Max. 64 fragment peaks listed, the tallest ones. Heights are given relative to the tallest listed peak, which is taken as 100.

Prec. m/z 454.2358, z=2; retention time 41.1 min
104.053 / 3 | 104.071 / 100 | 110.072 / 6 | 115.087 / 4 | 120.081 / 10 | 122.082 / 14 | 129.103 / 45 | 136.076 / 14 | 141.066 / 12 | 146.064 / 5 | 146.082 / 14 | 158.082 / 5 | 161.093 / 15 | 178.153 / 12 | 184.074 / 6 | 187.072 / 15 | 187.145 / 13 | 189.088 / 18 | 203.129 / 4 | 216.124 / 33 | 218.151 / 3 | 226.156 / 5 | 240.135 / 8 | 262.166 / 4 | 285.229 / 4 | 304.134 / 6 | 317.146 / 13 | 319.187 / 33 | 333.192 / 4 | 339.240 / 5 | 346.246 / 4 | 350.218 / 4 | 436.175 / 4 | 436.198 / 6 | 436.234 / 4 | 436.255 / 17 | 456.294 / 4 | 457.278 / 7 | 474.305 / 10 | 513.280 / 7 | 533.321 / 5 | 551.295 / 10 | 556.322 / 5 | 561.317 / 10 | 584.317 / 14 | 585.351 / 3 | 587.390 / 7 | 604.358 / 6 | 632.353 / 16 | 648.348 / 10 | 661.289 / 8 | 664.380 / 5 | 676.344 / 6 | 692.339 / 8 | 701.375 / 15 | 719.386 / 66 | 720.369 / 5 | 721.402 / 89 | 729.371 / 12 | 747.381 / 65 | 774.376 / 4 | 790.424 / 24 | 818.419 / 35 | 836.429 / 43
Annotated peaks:
y2 +AA 161.09
y5 +RAY 551.30
y6 +L 664.38
y7 +G 721.40
y8 +D 836.43
b2 +AD 187.07
b5 +GLR 513.28
b6 +A 584.32
b7 +Y 747.38
b8 +A 818.42
b7-H2O 729.37
a6 556.32
a7 719.39
a8 790.42
imm(Y) 136.08
Best candidate: ADGLRAYAA (very strong)
PTMs: none
Molecular formula: C39H62N12O13
Precursor error: +1.2 ppm
Intensity explained: 43%
Backbone bonds with an ion: 8 of 8
Source protein: Prolyl 3-hydroxylase 3 (P3H3, Q8IVL6)
Location: 42-50
Species: Homo sapiens
Measured neutral mass: 906.457 Da

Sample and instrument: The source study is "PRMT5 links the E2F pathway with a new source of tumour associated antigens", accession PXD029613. Organism of origin: Homo sapiens. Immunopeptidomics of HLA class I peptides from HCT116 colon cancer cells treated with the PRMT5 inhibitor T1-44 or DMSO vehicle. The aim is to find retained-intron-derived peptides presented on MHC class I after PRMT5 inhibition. Sample conditions: strain: HCT116; material: colon cancer cells. Protease treatment was omitted before the peptides were measured. The instrument was Orbitrap Fusion Lumos.